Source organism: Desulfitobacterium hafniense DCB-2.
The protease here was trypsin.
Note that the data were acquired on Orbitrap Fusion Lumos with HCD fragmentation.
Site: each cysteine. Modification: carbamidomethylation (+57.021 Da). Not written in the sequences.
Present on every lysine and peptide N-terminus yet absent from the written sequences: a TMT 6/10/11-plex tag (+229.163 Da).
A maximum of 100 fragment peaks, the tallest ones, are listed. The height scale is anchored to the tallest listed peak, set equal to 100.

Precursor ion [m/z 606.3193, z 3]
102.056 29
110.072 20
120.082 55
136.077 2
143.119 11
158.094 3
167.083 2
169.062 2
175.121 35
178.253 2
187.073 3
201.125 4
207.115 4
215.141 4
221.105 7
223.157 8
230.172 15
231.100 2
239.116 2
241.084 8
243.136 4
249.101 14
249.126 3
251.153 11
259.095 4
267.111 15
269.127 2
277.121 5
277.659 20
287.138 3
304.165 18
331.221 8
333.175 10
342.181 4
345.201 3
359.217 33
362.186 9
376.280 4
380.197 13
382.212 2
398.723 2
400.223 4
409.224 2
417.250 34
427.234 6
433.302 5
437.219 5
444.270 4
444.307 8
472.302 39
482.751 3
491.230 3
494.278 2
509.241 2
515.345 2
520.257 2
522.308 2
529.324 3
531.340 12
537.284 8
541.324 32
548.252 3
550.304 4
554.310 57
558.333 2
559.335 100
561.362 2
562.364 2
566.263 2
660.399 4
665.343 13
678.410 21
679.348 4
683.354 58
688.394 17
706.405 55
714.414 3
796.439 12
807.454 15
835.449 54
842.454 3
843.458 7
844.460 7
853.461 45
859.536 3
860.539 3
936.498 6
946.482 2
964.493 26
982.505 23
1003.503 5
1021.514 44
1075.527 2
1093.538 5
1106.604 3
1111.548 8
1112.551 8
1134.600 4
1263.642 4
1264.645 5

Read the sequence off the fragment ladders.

Precursor neutral mass is 1815.936 Da (m/z 606.3193, charge state 3+).

Reading the y ions from the C-terminus, with water plus a proton (19.018) as the start:
y1 175.121: +156.103 = R
y2 304.165: +129.044 = E
y3 417.250: +113.085 = L/I
y4 554.310: +137.060 = H
y5 683.354: +129.044 = E
y6 796.439: +113.085 = L/I
y7 853.461: +57.022 = G
y8 982.505: +129.044 = E
y9 1111.548: +129.043 = E
Last y ion to MH+: 705.40 = a gap, not read here

Starting from a proton (1.007), the b series reads from the N-terminus:
b1 359.217: +358.210 = E with the terminal +229.16
b2 472.302: +113.085 = L/I
b3 559.335: +87.033 = S
b4 706.405: +147.070 = F
b5 835.449: +129.044 = E
b6 964.493: +129.044 = E
b7 1021.514: +57.021 = G
b8 1134.600: +113.086 = L/I
b9 1263.642: +129.042 = E

The assignment is ELSFEEGIEHLER, and calculation gives its mass as 1815.921 Da. The masses do not tell L from I, so that choice is not read from the ladders.

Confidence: confident
Assigned peaks:
* 559.34 = b3
* 683.35 = y5
* 554.31 = y4
* 706.41 = b4
* 120.08 = immonium F
* 835.45 = b5
* 853.46 = y7
* 1021.51 = b7
* 472.30 = b2
* 175.12 = y1
* 417.25 = y3
* 359.22 = b1
* 541.32 = b3-H2O
* 102.06 = immonium E
* 964.49 = b6
* 982.51 = y8
* 678.41 = a4
* 110.07 = immonium H
* 277.66 = y4²⁺
* 304.17 = y2
* 688.39 = b4-H2O
* 807.45 = a5
* 230.17 = intact tag
* 267.11 = int. EH
* 249.10 = int. EH-H2O
* 665.34 = y5-H2O
* 380.20 = int. IEH
* 531.34 = a3
* 796.44 = y6
* 251.15 = int. HL
* 333.18 = y5-H2O²⁺
* 362.19 = int. IEH-H2O
* 1112.55 = y9 13C
* 1111.55 = y9
* 444.31 = a2
* 223.16 = int. HL-CO
* 331.22 = a1
* 241.08 = int. EE-H2O
* 537.28 = y4-NH3
* 936.50 = a6
* 427.23 = y7²⁺
* 277.12 = int. FE
* 1003.50 = b7-H2O
* 1093.54 = y9-H2O
* 437.22 = int. GIEH
* 1264.65 = b9 13C
* 400.22 = y3-NH3
* 259.10 = int. EE
* 243.14 = int. IE
* 1263.64 = b9
* 201.13 = int. LS
* 1134.60 = b8
* 215.14 = int. IE-CO
* 342.18 = y5²⁺
* 482.75 = y8-H2O²⁺
* 287.14 = y2-NH3
* 158.09 = y1-NH3
* 249.13 = int. FE-CO
* 1106.60 = a8
* 187.07 = int. EG
* 231.10 = int. EE-CO
* 509.24 = int. EHLE
* 239.12 = int. EH-CO
* 398.72 = y6²⁺
* 169.06 = int. EG-H2O
* 946.48 = b6-H2O